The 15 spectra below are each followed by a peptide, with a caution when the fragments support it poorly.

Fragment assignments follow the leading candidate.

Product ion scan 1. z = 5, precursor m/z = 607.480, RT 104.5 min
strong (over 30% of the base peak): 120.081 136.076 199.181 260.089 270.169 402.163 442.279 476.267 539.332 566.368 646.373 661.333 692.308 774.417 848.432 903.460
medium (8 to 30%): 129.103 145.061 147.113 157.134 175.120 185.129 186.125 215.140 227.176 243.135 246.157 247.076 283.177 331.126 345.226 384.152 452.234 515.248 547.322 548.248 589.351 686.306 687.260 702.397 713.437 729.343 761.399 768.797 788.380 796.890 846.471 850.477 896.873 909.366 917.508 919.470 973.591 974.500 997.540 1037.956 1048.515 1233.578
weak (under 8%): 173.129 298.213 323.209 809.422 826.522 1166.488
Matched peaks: 120.081: Imm-F, 136.076: Imm-Y, 145.061: b2, 157.134: int. AI-CO, 175.120: y1, 185.129: int. AI, 186.125: int. GK, 247.076: int. DM, 260.089: b3, 270.169: y5++, 283.177: int. PGK, 331.126: b4, 345.226: y3, 384.152: b5-H2O, 402.163: b5, 442.279: y4, 515.248: b6, 539.332: y5, 661.333: b14-NH3++, 692.308: y18+++, 702.397: y6, 729.343: b8, 896.873: y15++, 1037.956: y18++, 1166.488: b22++
Sequences that fit:
#1 SGDAAIVDMVPGKPMC(+57.02)VESFSDYPPLGR plus a potassium ion in place of a proton (+37.956 Da), site not determined: 0.40
#2 something else: 0.60

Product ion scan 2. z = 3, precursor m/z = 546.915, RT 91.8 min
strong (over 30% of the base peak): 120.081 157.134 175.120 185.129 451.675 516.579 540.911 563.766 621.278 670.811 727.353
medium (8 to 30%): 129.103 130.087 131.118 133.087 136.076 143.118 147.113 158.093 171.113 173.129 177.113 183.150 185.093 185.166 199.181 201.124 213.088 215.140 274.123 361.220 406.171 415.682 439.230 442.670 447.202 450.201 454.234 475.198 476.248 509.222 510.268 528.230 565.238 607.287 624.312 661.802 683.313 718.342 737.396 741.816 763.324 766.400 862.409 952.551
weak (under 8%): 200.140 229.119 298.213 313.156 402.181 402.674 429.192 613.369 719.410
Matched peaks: 120.081: Imm-F, 136.076: Imm-Y, 158.093: y1-NH3, 175.120: y1, 274.123: b2, 402.181: b3, 439.230: y3, 450.201: int. NATY, 476.248: int. QIFS, 509.222: y12+++, 510.268: y4, 540.911: precursor-H2O+++, 607.287: y5-NH3, 624.312: y5, 683.313: y11++, 737.396: y6, 763.324: y12++
Sequences that fit:
#1 LC(+57.02)QIFSDLNATYR with a calcium ion in place of two protons (+37.947 Da); the site is not settled: 0.90

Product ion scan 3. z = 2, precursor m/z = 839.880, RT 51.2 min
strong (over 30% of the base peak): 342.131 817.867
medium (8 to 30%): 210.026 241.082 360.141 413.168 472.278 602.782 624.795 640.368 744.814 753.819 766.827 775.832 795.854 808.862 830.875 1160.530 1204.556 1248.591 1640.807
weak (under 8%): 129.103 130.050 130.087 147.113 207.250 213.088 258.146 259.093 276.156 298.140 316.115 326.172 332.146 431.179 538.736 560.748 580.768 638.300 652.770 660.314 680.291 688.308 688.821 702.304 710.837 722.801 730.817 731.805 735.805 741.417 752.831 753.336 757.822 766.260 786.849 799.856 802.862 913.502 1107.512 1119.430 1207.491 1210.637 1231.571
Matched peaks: 129.103: y1-H2O, 130.087: y1-NH3, 147.113: y1, 258.146: y2-H2O, 276.156: y2, 472.278: y4, 640.368: y6, 741.417: y7, 830.875: precursor-H2O++, 913.502: y9, 1207.491: b12, 1210.637: y12
Sequences that fit:
#1 S(+79.97)ETAPAETATPAPVEK: 0.50
#2 SET(+79.97)APAETATPAPVEK: 0.30
#3 something else: 0.20
The site of the modification is ambiguous.

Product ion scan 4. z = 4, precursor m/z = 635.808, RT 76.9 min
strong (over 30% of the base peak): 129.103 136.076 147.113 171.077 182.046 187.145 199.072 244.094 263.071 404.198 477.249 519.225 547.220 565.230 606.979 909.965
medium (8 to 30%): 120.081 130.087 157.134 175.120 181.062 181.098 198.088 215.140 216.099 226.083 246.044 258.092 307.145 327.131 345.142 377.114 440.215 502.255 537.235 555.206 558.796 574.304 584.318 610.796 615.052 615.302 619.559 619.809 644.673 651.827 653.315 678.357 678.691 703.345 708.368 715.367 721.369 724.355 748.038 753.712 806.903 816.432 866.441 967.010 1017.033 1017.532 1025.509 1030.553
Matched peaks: 129.103: y1-H2O, 130.087: y1-NH3, 147.113: y1, 199.072: b2-CH4SO, 263.071: b2, 307.145: y2, 327.131: int. NET-H2O, 345.142: int. NET, 377.114: b3, 404.198: y3, 477.249: y8++, 574.304: y5, 584.318: y10++, 606.979: y16+++, 644.673: y17+++, 678.357: y18+++, 678.691: y18+++ 13C, 703.345: y6, 721.369: y19+++, 816.432: y7, 909.965: y16++, 1017.033: y18++, 1017.532: y18++ 13C
Sequences that fit:
#1 DM(+15.99)NETLPGERPDTIHLEGLPC(+57.02)K via the M+2 peak: 0.99
Residues the ladder does not order: D1-M2, P7-D12, T13-I14, G18-L19

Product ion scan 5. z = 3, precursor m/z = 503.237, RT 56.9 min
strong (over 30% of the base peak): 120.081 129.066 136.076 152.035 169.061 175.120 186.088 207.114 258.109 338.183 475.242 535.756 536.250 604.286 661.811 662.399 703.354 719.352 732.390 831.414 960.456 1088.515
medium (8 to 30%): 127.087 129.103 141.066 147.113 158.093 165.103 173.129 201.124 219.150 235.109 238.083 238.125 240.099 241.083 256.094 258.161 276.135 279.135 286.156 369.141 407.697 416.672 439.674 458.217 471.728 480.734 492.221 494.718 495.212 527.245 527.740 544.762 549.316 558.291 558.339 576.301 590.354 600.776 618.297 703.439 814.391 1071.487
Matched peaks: 120.081: Imm-F, 136.076: Imm-Y, 158.093: a2, 169.061: b2-NH3, 175.120: y1, 186.088: b2, 207.114: int. SF-CO, 235.109: int. SF, 238.125: y3++, 240.099: int. QE-H2O, 256.094: b3-NH3, 258.109: int. QE, 276.135: int. FQ, 338.183: y2, 407.697: y6-NH3++, 458.217: y3-NH3, 471.728: y7-H2O++, 475.242: y3, 480.734: y7++, 535.756: y8-H2O++, 536.250: y8-NH3++, 544.762: y8++, 604.286: y4, 618.297: y9++, 661.811: y10++, 703.354: y5, 814.391: y6-NH3, 831.414: y6, 960.456: y7, 1071.487: y8-NH3, 1088.515: y8
Sequences that fit:
#1 GQSFQEQVEHYR: 0.99
Residues the ladder does not order: G1-Q2

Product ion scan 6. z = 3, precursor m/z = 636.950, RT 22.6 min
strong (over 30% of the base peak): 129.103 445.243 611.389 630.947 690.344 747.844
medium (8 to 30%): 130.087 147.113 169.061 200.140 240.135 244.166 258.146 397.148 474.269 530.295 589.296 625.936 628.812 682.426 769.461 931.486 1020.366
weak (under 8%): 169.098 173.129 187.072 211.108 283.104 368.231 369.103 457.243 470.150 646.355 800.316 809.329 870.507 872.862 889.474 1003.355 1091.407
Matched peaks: 129.103: y1-H2O, 130.087: y1-NH3, 147.113: y1, 169.061: b2-H2O, 169.098: int. PA, 187.072: b2, 200.140: int. AK, 258.146: y2-NH3, 283.104: b3-H2O, 397.148: b4-H2O, 445.243: y8++, 457.243: y4-NH3, 474.269: y4, 589.296: y5, 630.947: precursor-H2O+++, 690.344: y6, 747.844: y14++, 809.329: b16-NH3++, 872.862: b17-H2O++, 889.474: y8, 1020.366: b10, 1091.407: b11
Sequences that fit:
#1 EGNNPAENGDAKTDQAQK with a sodium ion in place of a proton (+21.982 Da); the site is not settled: 0.40
#2 something else: 0.60

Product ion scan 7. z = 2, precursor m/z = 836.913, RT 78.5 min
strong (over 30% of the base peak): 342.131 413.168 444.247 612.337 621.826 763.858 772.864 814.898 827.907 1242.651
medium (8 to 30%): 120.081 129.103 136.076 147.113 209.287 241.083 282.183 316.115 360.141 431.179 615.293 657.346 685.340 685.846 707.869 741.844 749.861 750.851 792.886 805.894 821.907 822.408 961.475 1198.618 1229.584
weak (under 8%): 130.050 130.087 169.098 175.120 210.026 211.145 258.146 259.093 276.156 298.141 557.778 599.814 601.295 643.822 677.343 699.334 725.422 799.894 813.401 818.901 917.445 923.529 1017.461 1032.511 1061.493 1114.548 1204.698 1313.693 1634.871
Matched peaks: 129.103: y1-H2O, 130.087: y1-NH3, 147.113: y1, 258.146: y2-H2O, 276.156: y2, 444.247: y4, 612.337: y6, 725.422: y7, 827.907: precursor-H2O++, 923.529: y9, 1061.493: b10, 1204.698: y12, 1229.584: b12
Sequences that fit:
#1 S(+79.97)ETAPLAPTIPAPAEK: 0.55
#2 SET(+79.97)APLAPTIPAPAEK: 0.10
#3 something else: 0.35
The site of the modification is ambiguous.

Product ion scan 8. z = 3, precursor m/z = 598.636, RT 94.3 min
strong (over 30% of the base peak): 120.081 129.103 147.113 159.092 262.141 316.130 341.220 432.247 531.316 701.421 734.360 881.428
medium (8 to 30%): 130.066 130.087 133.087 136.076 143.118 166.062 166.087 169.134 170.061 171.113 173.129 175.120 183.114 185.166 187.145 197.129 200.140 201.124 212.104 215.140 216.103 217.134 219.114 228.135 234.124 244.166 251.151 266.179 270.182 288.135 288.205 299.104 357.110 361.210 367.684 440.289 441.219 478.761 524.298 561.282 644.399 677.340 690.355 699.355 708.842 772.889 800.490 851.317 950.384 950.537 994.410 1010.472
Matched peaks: 129.103: y1-H2O, 130.087: y1-NH3, 147.113: y1, 173.129: a2, 183.114: b2-H2O, 201.124: b2, 262.141: y2, 270.182: int. IVG, 341.220: int. GIVA, 361.210: y3, 432.247: y4, 531.316: y5, 644.399: y6, 701.421: y7, 800.490: y8, 994.410: b9
Sequences that fit:
#1 ISVTQPDSIVGIVAVDK plus an iron(III) ion in place of three protons (+52.911 Da), site not determined: 0.90

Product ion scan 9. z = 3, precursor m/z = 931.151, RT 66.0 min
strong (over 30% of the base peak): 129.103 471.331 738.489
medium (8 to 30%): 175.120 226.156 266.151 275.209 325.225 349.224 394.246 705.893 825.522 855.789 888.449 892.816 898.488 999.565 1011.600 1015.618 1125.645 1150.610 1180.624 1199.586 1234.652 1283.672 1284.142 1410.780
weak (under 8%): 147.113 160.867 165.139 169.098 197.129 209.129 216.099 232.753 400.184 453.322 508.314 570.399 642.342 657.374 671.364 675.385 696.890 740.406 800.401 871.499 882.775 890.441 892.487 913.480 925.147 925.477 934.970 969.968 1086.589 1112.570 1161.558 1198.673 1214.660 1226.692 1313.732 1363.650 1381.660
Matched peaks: none
Sequences that fit: unidentified

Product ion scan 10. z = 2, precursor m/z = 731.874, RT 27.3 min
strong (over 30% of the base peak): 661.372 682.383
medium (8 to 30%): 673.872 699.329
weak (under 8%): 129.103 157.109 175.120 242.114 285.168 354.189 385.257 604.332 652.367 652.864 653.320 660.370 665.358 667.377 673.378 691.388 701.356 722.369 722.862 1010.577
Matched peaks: 157.109: y1-H2O, 175.120: y1, 285.168: b2, 653.320: y12++, 665.358: b6-NH3, 682.383: b6, 722.369: precursor-H2O++, 722.862: precursor-NH3++
Sequences that fit:
#1 RQPSRGSC(+57.02)ALSSR via the M+1 peak: 0.60
#2 something else: 0.40

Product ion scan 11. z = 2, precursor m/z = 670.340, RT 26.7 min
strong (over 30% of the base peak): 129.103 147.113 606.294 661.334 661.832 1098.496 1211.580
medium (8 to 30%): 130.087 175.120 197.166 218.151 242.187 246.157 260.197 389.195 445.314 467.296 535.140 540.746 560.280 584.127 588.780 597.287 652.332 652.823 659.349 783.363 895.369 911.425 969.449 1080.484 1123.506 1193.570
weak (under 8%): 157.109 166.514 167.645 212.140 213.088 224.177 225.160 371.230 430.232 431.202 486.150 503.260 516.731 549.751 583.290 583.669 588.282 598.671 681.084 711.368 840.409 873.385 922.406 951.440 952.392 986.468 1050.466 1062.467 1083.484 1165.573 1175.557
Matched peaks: 129.103: y1-H2O, 130.087: y1-NH3, 147.113: y1, 224.177: b2-H2O, 225.160: b2-NH3, 242.187: b2, 260.197: y2, 371.230: b3, 445.314: y4, 540.746: b9++, 549.751: y9++, 588.282: b10-H2O++, 588.780: b10-NH3++, 597.287: b10++, 606.294: y10++, 661.334: precursor-H2O++, 661.832: precursor-NH3++, 711.368: y6, 840.409: y7, 895.369: b7, 951.440: y8-H2O, 952.392: b8, 969.449: y8, 1062.467: b9-H2O, 1080.484: b9, 1098.496: y9, 1165.573: a10, 1175.557: b10-H2O, 1193.570: b10, 1211.580: y10
Sequences that fit:
#1 KLEEEEDGKLK, carrying a sodium ion in place of a proton (+21.982 Da) at an undetermined site: 0.90

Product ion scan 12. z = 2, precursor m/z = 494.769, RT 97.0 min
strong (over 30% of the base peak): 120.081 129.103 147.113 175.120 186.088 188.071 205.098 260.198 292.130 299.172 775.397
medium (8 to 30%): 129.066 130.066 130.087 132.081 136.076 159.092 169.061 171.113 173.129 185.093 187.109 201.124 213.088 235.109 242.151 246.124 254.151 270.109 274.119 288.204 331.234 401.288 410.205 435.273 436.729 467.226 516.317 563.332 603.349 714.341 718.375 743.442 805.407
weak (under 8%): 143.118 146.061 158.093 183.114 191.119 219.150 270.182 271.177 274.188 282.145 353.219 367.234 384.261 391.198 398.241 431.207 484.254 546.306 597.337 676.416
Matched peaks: none
Sequences that fit: unidentified

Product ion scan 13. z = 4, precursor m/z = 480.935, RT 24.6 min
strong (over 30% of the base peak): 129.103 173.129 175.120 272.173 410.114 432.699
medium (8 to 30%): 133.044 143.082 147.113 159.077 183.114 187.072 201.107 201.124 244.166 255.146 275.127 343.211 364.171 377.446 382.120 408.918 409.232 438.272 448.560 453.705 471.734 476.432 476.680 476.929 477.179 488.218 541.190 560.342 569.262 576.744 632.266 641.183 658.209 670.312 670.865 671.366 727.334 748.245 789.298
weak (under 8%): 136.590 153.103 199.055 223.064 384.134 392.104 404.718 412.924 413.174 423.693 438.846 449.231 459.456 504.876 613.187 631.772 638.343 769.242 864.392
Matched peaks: 133.044: Imm-C(cam), 136.590: y2++, 159.077: int. GT, 175.120: y1, 255.146: y2-NH3, 272.173: y2, 364.171: y6++, 382.120: a3, 392.104: b3-H2O, 409.232: y3, 410.114: b3, 412.924: y13++++, 413.174: y13++++ 13C, 423.693: y7-H2O++, 432.699: y7++, 476.432: precursor-H2O++++, 476.680: precursor-NH3++++, 476.929: precursor-NH3++++ 13C, 477.179: precursor-NH3++++ 13C2, 488.218: y8-NH3++, 569.262: y4, 576.744: y9++, 613.187: a5, 631.772: y10-H2O++, 632.266: y10-NH3++, 641.183: b5, 670.312: y5, 727.334: y6, 769.242: b6, 864.392: y7
Sequences that fit:
#1 C(+39.99)EHAC(+57.02)QC(+57.02)QHGTC(+57.02)HPR: 0.70
#2 something else: 0.30

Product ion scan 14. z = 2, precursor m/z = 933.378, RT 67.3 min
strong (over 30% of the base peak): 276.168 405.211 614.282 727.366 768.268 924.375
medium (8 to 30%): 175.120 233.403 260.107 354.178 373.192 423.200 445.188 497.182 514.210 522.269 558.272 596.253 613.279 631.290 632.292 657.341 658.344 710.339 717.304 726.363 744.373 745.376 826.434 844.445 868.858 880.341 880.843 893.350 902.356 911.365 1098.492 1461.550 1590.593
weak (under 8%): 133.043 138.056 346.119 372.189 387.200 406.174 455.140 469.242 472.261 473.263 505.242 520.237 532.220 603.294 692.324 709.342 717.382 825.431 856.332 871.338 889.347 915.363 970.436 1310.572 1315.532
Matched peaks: 175.120: y1, 276.168: y2, 387.200: y3-H2O, 405.211: y3, 455.140: b4, 520.237: y4, 692.324: y6, 768.268: b7, 868.858: y15++, 924.375: precursor-H2O++, 970.436: y8, 1098.492: y9, 1310.572: y11, 1461.550: b13, 1590.593: b14
Sequences that fit:
#1 ESSETPDQFMTADETR + a sodium ion in place of a proton (+21.982 Da) (site open): 0.90

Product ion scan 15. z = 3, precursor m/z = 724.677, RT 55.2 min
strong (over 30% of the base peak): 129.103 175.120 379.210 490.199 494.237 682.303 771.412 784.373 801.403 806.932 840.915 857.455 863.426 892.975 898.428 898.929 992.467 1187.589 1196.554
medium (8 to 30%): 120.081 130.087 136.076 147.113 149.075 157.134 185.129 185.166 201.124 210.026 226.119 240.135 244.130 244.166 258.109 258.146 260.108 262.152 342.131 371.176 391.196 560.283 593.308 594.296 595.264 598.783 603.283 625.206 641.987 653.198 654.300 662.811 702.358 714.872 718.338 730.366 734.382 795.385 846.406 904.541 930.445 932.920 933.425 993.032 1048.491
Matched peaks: 120.081: Imm-F, 175.120: y1, 226.119: int. GSV-H2O, 240.135: int. LGS-H2O, 244.130: int. GSV, 258.146: int. LGS, 391.196: y3, 490.199: b4, 598.783: y10++, 603.283: b5, 641.987: y17+++, 654.300: b12++, 662.811: y11++, 718.338: precursor-NH3+++, 734.382: y6, 784.373: y14++, 840.915: y15++, 846.406: b8, 863.426: y7, 898.428: y16++, 898.929: y16++ 13C, 992.467: y8, 1196.554: y10
Sequences that fit:
#1 MDKDLGSVQGFEETNKSER via the M+2 peak: 0.99
Residues the ladder does not order: M1-D2, G6-V8, G10-F11, T14-K16, S17-E18

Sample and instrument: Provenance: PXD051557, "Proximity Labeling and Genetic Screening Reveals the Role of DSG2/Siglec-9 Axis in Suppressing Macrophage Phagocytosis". This one is from Homo sapiens. Sample details: strain: A375 melanoma cell line; material: cells; extract: streptavidin enrichment of biotinylated proteins. Protein digestion was performed with trypsin. Data were collected with HCD fragmentation on Q Exactive.